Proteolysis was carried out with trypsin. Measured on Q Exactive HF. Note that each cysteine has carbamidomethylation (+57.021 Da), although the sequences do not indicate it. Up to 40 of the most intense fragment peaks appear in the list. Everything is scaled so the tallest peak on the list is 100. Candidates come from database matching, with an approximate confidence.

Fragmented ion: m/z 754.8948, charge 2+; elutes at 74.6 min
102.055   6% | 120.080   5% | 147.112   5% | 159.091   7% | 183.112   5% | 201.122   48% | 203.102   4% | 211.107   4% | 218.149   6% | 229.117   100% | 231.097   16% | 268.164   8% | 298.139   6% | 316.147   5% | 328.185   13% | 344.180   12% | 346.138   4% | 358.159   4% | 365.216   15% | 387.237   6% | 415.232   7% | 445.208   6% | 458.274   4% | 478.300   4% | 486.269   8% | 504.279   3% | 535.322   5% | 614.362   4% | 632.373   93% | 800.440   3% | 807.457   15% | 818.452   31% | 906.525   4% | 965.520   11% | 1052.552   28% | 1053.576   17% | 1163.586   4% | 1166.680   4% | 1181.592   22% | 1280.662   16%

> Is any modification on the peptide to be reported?
No modifications to list.

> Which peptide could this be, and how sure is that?
VEVESFWPGLFAK
Confidence: 99%

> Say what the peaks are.
* 147.112 = y1
* 218.149 = y2
* 365.216 = y3
* 478.300 = y4
* 535.322 = y5
* 632.373 = y6
* 818.452 = y7
* 965.520 = y8
* 1052.552 = y9
* 1181.592 = y10
* 1280.662 = y11
* 229.117 = b2
* 328.185 = b3
* 1163.586 = y10-H2O
* 211.107 = b2-H2O
* 201.122 = a2
* 268.164 = internal PGL
* 298.139 = internal VES-H2O
* 316.147 = internal VES
* 358.159 = internal EVE
* 415.232 = internal PGLF
* 486.269 = internal PGLFA
* 102.055 = E immonium
* 120.080 = F immonium
* 159.091 = W immonium